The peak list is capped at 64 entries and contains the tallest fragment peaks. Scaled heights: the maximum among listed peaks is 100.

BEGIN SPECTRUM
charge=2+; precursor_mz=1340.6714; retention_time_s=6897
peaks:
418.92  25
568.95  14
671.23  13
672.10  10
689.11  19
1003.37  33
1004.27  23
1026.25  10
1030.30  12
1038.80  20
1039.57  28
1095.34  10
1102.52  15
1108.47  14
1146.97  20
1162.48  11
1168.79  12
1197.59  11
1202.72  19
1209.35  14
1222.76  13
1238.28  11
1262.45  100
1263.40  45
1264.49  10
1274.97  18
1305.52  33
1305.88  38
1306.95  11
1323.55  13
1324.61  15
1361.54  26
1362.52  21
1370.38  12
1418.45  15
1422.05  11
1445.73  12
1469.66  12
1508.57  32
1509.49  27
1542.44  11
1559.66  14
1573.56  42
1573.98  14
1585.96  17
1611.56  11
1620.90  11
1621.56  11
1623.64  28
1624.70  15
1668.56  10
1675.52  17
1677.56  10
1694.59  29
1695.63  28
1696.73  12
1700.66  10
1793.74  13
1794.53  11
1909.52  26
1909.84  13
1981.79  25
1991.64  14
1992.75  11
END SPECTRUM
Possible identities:
1) YILTLPADVADFVC[Carbamidomethyl]VNAEGGGVPFR [99%]
Theoretical neutral mass: 2679.3367 Da; Intensity explained: 42%; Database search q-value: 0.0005; Stretches of unproven order: Y1-I2, L3-T4, P6-D8, N16-E18, G19-R25
Peaks accounted for: 671.23 [y7-H2O] | 689.11 [y7] | 1003.37 [y10] | 1004.27 [y10 13C] | 1038.80 [y20^2] | 1095.34 [y21^2] | 1102.52 [y11] | 1202.72 [y23^2] | 1262.45 [y12] | 1263.40 [y12 13C] | 1361.54 [y13] | 1362.52 [y13 13C] | 1508.57 [y14] | 1509.49 [y14 13C] | 1623.64 [y15] | 1624.70 [y15 13C] | 1694.59 [y16] | 1695.63 [y16 13C] | 1793.74 [y17]

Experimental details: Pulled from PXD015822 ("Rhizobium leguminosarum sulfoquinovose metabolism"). The sample was obtained from Rhizobium cf. leguminosarum. Experimental condition: material: whole cell lysate; treatment: sulfoquinovose. The digestion used trypsin. Fragmentation was carried out by CID, with LTQ Orbitrap Elite as the instrument. Fragment masses are of low resolution, good to about 0.5 m/z.